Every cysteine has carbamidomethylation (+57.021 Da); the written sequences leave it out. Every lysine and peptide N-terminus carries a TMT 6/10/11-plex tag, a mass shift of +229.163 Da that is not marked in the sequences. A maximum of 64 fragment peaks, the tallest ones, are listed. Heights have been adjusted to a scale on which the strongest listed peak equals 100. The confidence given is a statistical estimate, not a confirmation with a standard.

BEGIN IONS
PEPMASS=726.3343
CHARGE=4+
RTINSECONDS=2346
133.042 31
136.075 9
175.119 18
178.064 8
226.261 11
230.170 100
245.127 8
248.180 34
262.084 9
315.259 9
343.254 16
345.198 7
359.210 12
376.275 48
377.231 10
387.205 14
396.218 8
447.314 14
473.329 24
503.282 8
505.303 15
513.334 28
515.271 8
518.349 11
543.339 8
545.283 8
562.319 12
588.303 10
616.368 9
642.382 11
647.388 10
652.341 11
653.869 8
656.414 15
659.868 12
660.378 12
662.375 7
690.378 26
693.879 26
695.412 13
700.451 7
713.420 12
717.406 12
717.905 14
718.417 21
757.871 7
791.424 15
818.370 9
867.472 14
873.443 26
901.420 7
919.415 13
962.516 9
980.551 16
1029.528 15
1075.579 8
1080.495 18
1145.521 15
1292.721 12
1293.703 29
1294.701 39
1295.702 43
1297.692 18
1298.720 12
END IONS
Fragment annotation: 376.275: y1 +K; 513.334: y2 +H; 642.382: y3 +E; 713.420: y4 +A; 873.443: y5 +C; 1029.528: y7 +GV; 515.271: y7++; 505.303: b2 +FQ; 562.319: b3 +G; 690.378: b4 +Q; 791.424: b5 +T; 1080.495: b7 +CE; 757.871: y11-NH3++; 133.042: imm. C(cam); 230.170: intact tag
Top candidate: FQGQTCEMCQTCLGVCAEHK
Probability: 0.99
Alternatives: -
Modified residues: only the fixed ones; Chemical formula: C113[13C]8H194N32[15N]2O38S5; Calculated monoisotopic mass: 2901.3106 Da; Error: -0.9 ppm; Share of listed intensity explained: 36%; Protein match: Integrin beta-1 (ITGB1, P05556); Observed mass: 2901.308 Da

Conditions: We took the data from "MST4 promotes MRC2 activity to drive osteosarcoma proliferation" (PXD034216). The sample was sourced from Homo sapiens. Recorded for this sample: strain: SaOS-2; material: osteosarcoma cells; tmt mix: MST4 overexpression and empty vector control, three replicates each. Enzyme used for proteolysis: trypsin. MS/MS on Orbitrap Fusion, fragmentation by HCD.